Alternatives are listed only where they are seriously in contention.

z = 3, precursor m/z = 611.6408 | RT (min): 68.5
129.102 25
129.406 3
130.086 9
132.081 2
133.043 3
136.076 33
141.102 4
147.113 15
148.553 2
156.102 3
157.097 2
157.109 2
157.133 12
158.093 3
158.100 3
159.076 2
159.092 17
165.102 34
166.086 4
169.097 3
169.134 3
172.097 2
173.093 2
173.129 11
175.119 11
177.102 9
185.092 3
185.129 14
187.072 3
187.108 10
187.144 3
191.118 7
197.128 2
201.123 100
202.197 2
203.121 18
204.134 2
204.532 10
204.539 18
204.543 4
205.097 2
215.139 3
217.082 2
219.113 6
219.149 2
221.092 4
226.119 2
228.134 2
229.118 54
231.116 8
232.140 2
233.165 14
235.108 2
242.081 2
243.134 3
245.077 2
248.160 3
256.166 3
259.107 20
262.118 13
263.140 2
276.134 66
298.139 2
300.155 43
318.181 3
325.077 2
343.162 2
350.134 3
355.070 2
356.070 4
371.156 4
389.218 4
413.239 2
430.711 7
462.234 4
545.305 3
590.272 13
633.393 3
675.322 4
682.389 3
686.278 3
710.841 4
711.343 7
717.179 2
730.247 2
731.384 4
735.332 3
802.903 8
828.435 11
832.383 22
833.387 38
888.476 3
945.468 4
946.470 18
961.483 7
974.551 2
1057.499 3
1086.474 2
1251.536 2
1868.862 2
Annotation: y1-H2O 157.109, y1-NH3 158.093, y1 175.119, a2 201.123, b2 229.118, y2 232.140, ALA internal 256.166, b3 300.155, AFV internal 318.181, VQD internal 343.162, b4 413.239, y8 2+ 430.711, y6 590.272, y12 2+ 675.322, y13 2+ 710.841, y15 2+ 802.903, y10-NH3 1086.474
Peptide call: DIALAFVQDNRPASCGR (prob. 99%)
Elemental formula: C77H125N25O25S | Monoisotopic mass: 1831.8999 Da | Error: +0.4 ppm | Explained intensity: 29% | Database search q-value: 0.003 | Observed mass: 1831.901 Da

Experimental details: Digestion enzyme: trypsin. MS used: Q Exactive.